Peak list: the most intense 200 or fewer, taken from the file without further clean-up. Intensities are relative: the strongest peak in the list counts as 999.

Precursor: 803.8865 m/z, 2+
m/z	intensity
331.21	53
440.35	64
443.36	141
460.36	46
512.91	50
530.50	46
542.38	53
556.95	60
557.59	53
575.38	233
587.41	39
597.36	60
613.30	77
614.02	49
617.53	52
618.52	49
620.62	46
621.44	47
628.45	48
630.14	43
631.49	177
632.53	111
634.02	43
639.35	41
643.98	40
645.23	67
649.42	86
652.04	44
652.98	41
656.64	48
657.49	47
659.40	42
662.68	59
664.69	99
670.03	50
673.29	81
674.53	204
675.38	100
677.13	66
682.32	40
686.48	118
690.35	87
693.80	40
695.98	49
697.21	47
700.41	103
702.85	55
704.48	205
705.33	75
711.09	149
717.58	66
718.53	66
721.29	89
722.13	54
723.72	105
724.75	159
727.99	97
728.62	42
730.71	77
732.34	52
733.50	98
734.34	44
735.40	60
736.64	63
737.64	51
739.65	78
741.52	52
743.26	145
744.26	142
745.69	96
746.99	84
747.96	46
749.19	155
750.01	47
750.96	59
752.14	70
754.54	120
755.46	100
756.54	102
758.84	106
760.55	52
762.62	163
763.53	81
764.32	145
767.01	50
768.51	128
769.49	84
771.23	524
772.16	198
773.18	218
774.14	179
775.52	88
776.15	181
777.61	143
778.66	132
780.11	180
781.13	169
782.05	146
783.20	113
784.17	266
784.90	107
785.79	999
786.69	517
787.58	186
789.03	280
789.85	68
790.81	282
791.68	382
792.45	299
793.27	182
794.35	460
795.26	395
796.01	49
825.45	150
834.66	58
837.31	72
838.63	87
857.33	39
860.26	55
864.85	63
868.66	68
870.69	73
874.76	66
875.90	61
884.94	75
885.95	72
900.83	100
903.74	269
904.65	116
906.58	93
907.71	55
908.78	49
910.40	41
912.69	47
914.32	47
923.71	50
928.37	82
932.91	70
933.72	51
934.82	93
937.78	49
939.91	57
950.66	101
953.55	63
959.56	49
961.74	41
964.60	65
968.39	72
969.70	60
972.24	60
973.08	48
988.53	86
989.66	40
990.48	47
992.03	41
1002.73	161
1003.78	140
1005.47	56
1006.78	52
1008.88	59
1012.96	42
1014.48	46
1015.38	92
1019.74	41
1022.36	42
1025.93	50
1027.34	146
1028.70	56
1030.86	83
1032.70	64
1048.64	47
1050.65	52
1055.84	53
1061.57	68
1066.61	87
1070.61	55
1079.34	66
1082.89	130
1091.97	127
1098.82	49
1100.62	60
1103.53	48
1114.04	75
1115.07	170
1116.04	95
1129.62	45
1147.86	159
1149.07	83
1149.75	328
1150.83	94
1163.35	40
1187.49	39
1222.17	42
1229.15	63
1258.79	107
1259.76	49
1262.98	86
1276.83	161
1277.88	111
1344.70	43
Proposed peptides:
* GEASIM[+15.9949]VTQVDEPSK: very strong
Modified residues: oxidation on M6
Formula: C66H111N17O27S
Calculated mass: 1605.7556 Da
Bond coverage: 8 of 14
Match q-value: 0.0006
Observed mass: 1605.758 Da
Marked peaks:
460.36,y4
575.38,y5
674.53,y6
903.74,y8
1002.73,y9
1149.75,y10
711.09,y13++
775.52,y14++
704.48,b7
1032.70,b10
440.35,b5-H2O
587.41,b6-H2O
686.48,b7-H2O
1258.79,b12-H2O
443.36,y4-NH3 or y8-H2O++
675.38,y6 iso1
705.33,b7 iso1
904.65,y8 iso1
1150.83,y10 iso1

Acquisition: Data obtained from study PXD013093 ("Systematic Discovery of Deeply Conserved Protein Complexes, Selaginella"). The sample analysed here came from Selaginella moellendorffii. Sample conditions: run type: fraction series; material: green tissue; extract: native protein extract, size exclusion chromatography; fraction: SEC fraction 23. Proteolysis: trypsin. Acquisition instrument: Orbitrap Fusion Lumos. Fragment m/z values are accurate only to about 0.5.